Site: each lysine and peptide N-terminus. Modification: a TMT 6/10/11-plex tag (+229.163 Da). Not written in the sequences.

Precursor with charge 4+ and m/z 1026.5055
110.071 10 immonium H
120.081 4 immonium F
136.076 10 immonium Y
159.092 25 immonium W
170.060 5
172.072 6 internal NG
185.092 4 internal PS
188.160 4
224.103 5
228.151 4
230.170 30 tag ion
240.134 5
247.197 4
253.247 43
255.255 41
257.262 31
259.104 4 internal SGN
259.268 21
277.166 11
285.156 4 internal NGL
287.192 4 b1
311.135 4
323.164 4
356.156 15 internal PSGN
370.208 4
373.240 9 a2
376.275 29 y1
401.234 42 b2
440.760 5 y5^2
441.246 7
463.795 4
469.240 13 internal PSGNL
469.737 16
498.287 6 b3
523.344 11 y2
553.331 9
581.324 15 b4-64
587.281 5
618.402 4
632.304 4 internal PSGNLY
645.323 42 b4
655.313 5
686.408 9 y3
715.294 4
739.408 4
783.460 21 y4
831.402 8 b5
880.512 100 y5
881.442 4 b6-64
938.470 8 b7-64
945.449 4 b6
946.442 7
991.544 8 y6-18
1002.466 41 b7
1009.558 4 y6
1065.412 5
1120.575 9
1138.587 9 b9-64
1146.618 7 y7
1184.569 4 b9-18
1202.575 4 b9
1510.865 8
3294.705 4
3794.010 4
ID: GNPM[+15.9949]WNGLSVPSGNLYAWDSTSTYIHEPPYFK - fairly confident
Modified residues: oxidation on M4
Elemental formula: C184[13C]8H274N42[15N]2O54S
Mass error: -1.2 ppm
Backbone bonds with an ion: 15 of 31
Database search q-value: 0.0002
Protein: Aconitate hydratase (KIW84_024425, A0A9D4YK54)
Species: Pisum sativum
Residues whose order the peaks leave open: L8-S9, V10-I25

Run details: This sample is of Lathyrus oleraceus subsp. oleraceus origin. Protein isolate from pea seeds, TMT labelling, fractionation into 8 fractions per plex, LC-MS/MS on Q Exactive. Conditions of this sample: material: seed protein isolate. Protein cleavage by trypsin. Instrument for these spectra: Q Exactive.